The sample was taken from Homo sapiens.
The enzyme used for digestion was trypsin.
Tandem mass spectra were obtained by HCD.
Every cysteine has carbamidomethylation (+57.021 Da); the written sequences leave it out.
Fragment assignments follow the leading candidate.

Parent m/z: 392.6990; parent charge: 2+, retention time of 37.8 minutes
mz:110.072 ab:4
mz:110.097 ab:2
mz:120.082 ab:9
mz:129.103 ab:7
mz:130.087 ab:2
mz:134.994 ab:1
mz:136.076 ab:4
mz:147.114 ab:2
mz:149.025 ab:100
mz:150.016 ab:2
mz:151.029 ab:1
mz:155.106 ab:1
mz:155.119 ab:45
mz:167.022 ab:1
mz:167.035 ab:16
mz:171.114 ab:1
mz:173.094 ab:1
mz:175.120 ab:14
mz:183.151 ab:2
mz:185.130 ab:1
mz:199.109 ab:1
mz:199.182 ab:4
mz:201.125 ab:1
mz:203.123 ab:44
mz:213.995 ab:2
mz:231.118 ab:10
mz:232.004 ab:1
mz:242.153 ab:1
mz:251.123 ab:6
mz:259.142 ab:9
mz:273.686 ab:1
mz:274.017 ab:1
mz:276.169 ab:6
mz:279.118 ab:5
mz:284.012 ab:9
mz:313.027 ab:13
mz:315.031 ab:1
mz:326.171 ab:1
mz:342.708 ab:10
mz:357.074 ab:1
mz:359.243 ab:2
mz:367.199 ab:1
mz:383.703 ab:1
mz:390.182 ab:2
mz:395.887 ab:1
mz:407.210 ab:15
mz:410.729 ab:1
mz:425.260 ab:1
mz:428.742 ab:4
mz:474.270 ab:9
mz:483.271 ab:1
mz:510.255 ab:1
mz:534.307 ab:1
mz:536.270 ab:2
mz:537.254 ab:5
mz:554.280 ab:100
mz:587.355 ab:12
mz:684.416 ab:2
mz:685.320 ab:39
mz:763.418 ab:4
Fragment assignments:
- F immonium, 120.082
- y1, 175.120
- a2, 203.123
- b2, 231.118
- MF-CO internal, 251.123
- y2-NH3, 259.142
- y2, 276.169
- MF internal, 279.118
- y3-NH3, 390.182
- y3, 407.210
- y4-H2O, 536.270
- y4-NH3, 537.254
- y4, 554.280
- y5, 685.320
Assignment: VMFMTR (99%)
Mods: none | Formula: C34H57N9O8S2 | Taxon: Homo sapiens | Residues the ladder does not order: none